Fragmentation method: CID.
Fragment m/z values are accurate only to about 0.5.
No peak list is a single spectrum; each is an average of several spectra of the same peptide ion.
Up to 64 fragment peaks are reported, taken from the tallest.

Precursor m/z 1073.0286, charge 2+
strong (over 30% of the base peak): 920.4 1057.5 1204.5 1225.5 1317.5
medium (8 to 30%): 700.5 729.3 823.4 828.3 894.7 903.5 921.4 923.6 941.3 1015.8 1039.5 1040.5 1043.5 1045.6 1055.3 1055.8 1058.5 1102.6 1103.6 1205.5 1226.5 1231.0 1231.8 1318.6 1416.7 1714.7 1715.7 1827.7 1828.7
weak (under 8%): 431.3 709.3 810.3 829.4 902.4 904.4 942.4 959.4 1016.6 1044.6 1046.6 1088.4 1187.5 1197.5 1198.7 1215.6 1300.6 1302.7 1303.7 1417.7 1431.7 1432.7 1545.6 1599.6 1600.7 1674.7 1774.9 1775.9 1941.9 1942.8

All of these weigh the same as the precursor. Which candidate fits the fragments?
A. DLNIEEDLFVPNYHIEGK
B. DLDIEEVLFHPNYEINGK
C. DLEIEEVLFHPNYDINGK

C, that is, DLEIEEVLFHPNYDINGK. A count of matched b and y ions gives 7 for A, 6 for B and 22 for C.

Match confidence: high, 99%
Peak annotations: 431.3 (y4); 709.3 (y6); 729.3 (b6); 810.3 (b7-18); 823.4 (y7); 828.3 (b7); 829.4 (b7 M+1); 894.7 (y15^2); 902.4 (y8-18); 920.4 (y8); 921.4 (y8 M+1); 941.3 (b8); 942.4 (b8 M+1); 959.4 (y16^2); 1015.8 (y17^2); 1039.5 (y9-18); 1040.5 (y9-18 M+1); 1057.5 (y9); 1058.5 (y9 M+1); 1088.4 (b9); 1187.5 (y10-17); 1197.5 (a10); 1204.5 (y10); 1205.5 (y10 M+1); 1225.5 (b10); 1226.5 (b10 M+1); 1300.6 (y11-17); 1317.5 (y11); 1318.6 (y11 M+1); 1416.7 (y12); 1417.7 (y12 M+1); 1545.6 (y13); 1599.6 (b13); 1600.7 (b13 M+1); 1674.7 (y14); 1714.7 (b14); 1715.7 (b14 M+1); 1827.7 (b15); 1828.7 (b15 M+1); 1941.9 (b16); 1942.8 (b16 M+1)